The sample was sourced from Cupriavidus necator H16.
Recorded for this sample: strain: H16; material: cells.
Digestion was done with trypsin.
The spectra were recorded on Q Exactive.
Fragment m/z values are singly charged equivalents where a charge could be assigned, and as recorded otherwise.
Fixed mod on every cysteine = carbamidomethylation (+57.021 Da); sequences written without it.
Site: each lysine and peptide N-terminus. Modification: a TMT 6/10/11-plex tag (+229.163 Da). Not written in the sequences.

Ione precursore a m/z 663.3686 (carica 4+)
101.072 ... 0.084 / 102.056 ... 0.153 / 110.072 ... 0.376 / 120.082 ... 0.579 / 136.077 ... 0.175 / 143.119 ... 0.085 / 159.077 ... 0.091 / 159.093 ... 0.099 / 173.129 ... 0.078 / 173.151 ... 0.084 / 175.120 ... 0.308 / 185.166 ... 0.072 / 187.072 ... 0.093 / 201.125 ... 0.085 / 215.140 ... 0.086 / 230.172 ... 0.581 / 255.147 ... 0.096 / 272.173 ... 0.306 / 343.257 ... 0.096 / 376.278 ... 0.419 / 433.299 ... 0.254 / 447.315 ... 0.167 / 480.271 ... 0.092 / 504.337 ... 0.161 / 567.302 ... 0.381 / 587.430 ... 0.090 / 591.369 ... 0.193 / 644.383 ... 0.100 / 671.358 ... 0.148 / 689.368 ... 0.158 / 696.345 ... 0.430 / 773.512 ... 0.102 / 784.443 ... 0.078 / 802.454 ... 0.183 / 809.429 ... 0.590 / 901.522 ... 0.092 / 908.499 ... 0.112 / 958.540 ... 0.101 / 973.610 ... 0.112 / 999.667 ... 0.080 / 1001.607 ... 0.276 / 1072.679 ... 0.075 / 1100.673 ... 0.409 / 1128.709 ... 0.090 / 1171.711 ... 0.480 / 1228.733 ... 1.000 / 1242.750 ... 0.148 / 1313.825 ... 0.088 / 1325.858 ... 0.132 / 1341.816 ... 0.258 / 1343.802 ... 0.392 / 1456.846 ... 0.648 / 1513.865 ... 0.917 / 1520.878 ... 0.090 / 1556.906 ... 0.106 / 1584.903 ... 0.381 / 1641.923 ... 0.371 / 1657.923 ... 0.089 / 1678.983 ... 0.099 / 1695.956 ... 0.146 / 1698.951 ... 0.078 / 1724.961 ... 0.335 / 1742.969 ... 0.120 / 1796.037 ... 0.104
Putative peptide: KWPMVAGIDGAGTVLESAHPR (99%)
Modified residues: only the fixed ones
Monoisotopic mass: 2649.4467 Da
Cleavages seen: 18 of 20
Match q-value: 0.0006
Protein match: Alcohol dehydrogenase (H16_A3330, Q0K6H2)
Protein positions: 59-79
Order not shown by the fragments: P3-M4, A18-H19
Peak labels: y1+ (175.120), y2+ (272.173), y4+ (480.271), y5+ (567.302), y6+ (696.345), y7+ (809.429), y8+ (908.499), b1+ (587.430), b2+ (773.512), b4+ (1001.607), b5+ (1100.673), b6+ (1171.711), b7+ (1228.733), b8+ (1341.816), b9+ (1456.846), b10+ (1513.865), b11+ (1584.903), b12+ (1641.923), b13+ (1742.969), y2-NH3+ (255.147), b11-NH3++ (784.443), b13-H2O+ (1724.961), a4+ (973.610), a5+ (1072.679), a8+ (1313.825), a11+ (1556.906), internal GT (159.077), internal TV-CO (173.129), internal TV (201.125), Imm-E (102.056), Imm-H (110.072), Imm-W (159.093), tag ion (230.172)